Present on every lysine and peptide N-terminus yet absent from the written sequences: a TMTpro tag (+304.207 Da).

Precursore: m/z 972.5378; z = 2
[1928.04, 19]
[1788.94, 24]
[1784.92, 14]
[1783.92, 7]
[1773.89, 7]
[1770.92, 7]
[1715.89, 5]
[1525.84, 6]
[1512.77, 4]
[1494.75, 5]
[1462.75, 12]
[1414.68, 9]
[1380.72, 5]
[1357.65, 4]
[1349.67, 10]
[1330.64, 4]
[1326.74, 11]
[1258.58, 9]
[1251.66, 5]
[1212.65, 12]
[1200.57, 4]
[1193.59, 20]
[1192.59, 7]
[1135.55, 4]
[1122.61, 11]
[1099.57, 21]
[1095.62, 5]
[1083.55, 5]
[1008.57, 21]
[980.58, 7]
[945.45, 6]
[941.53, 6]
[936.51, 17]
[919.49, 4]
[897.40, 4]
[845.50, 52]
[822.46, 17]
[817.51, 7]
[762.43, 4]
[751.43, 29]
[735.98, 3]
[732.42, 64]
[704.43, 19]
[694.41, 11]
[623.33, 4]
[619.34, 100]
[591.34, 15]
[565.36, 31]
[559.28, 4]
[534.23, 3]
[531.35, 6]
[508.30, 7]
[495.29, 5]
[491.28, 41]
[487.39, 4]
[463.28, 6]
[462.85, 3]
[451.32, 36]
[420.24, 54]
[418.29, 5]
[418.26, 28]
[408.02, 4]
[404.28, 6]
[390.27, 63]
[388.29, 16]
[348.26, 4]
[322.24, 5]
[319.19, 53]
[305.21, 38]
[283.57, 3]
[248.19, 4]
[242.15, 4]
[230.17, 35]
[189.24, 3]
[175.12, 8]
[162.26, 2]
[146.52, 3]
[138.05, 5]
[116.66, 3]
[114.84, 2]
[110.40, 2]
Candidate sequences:
- DAQILYNAGENK, very strong
Molecular formula: C73[13C]14H140N18[15N]4O27 | Calculated mass: 1943.0609 Da | Share of listed intensity explained: 54% | Protein's organism: Mus musculus | Residues whose order the peaks leave open: none
Fragment annotation:
242.15: internal QI
305.21: tag ion
420.24: b(1)
451.32: y(1)
463.28: a(2)
491.28: b(2)
565.36: y(2)
591.34: a(3)
619.34: b(3)
694.41: y(3)
704.43: a(4)
732.42: b(4)
751.43: y(4)
817.51: a(5)
822.46: y(5)
845.50: b(5)
919.49: y(6)-NH3
936.51: y(6)
980.58: a(6)
1008.57: b(6)
1099.57: y(7)
1122.61: b(7)
1212.65: y(8)

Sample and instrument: This one is from Mus musculus. Sample conditions: strain: C57BL/6J; genotype: wild type; mixed in run: ages 6, 15, 24 and 30 months. The proteins were cleaved with trypsin. The data come from Orbitrap Fusion Lumos.